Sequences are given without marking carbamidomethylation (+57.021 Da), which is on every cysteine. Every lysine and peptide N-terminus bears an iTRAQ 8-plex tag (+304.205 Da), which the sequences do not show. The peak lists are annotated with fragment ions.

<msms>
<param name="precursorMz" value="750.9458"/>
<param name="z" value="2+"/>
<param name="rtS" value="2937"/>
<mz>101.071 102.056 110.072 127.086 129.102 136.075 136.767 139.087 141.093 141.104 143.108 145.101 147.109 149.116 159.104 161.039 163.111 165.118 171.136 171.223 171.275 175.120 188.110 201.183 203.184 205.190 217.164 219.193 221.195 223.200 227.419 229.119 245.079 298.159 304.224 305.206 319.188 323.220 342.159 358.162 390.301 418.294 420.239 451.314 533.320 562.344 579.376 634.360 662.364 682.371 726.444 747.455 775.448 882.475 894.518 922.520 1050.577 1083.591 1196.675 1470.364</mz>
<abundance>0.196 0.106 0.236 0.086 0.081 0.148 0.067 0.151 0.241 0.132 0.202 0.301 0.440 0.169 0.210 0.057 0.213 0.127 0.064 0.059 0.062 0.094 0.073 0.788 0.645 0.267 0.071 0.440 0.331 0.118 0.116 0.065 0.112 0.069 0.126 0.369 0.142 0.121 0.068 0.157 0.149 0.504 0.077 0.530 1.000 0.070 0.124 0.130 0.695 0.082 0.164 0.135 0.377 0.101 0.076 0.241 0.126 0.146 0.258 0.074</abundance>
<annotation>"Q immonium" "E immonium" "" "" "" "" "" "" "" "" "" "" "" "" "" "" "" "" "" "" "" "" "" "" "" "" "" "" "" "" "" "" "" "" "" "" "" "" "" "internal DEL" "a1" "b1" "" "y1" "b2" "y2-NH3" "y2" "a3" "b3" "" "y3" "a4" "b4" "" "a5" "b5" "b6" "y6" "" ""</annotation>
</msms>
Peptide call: IDELFQK
Confidence in the match: very strong
Formula: C55[13C]14H113N15[15N]2O19 | Monoisotopic mass: 1499.8809 Da | Error: -2.6 ppm | Explained intensity: 39% | Bond coverage: 6 of 6 | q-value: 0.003

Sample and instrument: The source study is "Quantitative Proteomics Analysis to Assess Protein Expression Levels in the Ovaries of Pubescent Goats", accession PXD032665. The biological source of the sample is Capra hircus. Sample conditions: strain: Anhui white goat; material: ovary; itraq mix: prepubertal and pubertal ovaries. The protease here was trypsin. Data were collected on Q Exactive HF.